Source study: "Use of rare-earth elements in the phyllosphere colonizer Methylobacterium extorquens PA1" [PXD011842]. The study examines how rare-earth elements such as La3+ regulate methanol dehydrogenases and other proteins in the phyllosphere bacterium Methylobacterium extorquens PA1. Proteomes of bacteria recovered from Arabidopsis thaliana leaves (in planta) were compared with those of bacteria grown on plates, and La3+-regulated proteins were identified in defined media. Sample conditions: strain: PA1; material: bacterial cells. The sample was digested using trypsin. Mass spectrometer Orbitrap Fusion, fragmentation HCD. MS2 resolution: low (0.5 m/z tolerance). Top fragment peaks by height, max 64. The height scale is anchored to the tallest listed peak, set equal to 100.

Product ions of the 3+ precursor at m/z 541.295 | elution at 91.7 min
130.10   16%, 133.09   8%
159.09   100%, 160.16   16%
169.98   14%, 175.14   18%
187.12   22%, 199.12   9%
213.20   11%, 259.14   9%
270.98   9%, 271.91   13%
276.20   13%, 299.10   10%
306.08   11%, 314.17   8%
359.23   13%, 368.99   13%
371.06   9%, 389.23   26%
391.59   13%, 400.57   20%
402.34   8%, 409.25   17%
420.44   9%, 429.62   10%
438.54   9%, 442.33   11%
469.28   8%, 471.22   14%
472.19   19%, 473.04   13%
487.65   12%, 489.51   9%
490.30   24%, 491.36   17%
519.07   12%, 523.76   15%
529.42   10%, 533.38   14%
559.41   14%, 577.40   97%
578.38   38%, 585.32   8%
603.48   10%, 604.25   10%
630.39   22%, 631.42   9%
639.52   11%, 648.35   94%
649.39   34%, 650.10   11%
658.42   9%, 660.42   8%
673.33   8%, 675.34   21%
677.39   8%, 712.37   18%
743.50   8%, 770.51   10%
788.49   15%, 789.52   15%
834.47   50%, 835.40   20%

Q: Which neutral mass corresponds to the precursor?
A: The neutral mass is 1620.863 Da, from (m/z − 1.00728) × 3.

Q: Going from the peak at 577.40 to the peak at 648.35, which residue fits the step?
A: The spacing comes out at 70.95. That corresponds to alanine (A), residue mass 71.04.

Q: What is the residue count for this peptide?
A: 15 residues.

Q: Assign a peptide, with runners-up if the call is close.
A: LGQSFAALWASTLTR
ID confidence: confident

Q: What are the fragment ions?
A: 159.09 is imm(W), 577.40 is y5, 648.35 is y6, 834.47 is y7, 578.38 is y5+i, 649.39 is y6+i, 389.23 is y3, 490.30 is y4, 630.39 is y6-H2O, 675.34 is b7, 835.40 is y7+i, 175.14 is y1, 788.49 is b8, 533.38 is b5, 276.20 is y2, 299.10 is b3, 604.25 is b6, 631.42 is y6-H2O+i, 259.14 is y2-NH3

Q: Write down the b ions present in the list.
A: b3, b5, b6, b7 and b8.